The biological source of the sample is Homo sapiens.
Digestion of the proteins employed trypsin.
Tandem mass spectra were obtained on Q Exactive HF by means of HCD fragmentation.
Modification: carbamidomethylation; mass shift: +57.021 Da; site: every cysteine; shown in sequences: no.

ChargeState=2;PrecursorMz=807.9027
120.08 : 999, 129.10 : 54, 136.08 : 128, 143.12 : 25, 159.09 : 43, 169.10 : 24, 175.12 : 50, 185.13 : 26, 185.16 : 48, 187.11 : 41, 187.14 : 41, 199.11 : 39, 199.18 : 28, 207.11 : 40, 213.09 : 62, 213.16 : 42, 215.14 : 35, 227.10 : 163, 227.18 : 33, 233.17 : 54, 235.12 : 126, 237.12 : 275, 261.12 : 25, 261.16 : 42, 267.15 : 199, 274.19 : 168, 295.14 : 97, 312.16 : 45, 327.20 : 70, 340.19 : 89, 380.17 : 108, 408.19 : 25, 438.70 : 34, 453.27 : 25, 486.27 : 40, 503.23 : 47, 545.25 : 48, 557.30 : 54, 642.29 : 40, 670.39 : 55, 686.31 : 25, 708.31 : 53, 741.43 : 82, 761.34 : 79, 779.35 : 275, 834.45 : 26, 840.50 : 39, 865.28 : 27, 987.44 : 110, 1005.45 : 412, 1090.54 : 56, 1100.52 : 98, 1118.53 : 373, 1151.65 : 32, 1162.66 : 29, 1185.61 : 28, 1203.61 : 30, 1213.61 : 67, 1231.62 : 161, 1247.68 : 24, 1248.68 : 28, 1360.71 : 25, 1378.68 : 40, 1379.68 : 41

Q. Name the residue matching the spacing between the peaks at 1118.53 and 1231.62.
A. Observed difference: 113.09. Matching residue: leucine or isoleucine (L/I). Residue mass: 113.08.

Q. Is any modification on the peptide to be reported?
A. Negative.

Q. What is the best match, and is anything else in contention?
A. HPYFYAPELLFFA, probability 99%

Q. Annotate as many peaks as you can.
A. 120.08: immonium F | 136.08: immonium Y | 169.10: int(AP) | 199.11: int(PE-CO) | 199.18: int(LL-CO) | 227.10: int(PE) | 227.18: int(LL) | 233.17: int(LF-CO) | 235.12: b2 | 237.12: y2 | 261.12: int(PY) | 261.16: int(LF) | 267.15: int(FF-CO) | 295.14: int(FF) | 340.19: int(PEL) | 380.17: b3-H2O | 408.19: int(PYF) | 438.70: b7 2+ | 453.27: int(PELL) | 503.23: b8 2+ | 545.25: b4 | 642.29: int(PYFYA) | 708.31: b5 | 761.34: b6-H2O | 779.35: b6 | 987.44: b8-H2O | 1005.45: b8 | 1090.54: a9 | 1100.52: b9-H2O | 1118.53: b9 | 1203.61: a10 | 1213.61: b10-H2O | 1231.62: b10 | 1378.68: b11 | 1379.68: b11 13C

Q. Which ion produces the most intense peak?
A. The annotation at m/z 120.08 is immonium F, which stands for the immonium ion of phenylalanine.

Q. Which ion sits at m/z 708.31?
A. m/z 708.31 is due to b5, that is, the first 5 residues (HPYFY), charge 1+.

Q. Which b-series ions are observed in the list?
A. b2, b4, b5, b6, b7, b8, b9, b10 and b11.